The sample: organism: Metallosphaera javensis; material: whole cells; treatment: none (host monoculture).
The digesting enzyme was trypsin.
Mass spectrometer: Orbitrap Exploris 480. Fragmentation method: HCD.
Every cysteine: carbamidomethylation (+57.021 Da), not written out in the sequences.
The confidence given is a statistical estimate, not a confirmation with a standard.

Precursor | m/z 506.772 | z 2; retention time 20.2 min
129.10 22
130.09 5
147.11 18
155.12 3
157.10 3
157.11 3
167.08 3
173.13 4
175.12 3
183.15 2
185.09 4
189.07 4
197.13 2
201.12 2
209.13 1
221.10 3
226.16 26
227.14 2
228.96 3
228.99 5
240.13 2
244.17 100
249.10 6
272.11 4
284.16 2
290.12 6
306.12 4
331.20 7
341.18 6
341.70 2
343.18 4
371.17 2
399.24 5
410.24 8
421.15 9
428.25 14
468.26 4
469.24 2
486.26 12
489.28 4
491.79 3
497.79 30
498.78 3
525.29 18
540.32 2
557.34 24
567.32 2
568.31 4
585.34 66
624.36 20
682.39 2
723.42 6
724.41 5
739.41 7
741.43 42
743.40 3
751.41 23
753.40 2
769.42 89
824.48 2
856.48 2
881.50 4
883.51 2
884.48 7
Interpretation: MGTVVGGHVR
Estimated confidence: 90%
Modified residues: none
Chemical formula: C42H73N15O12S
Calculated monoisotopic mass: 1011.5284 Da
Intensity explained: 11%
Cleavages seen: 7 of 9
Interpreted peaks:
157.11  y_1-H2O+
175.12  y_1+
189.07  b_2+
272.11  b_3-H2O+
290.12  b_3+
371.17  b_4-H2O+
468.26  y_4+
525.29  y_5+
624.36  y_6+
723.42  y_7+
824.48  y_8+
881.50  y_9+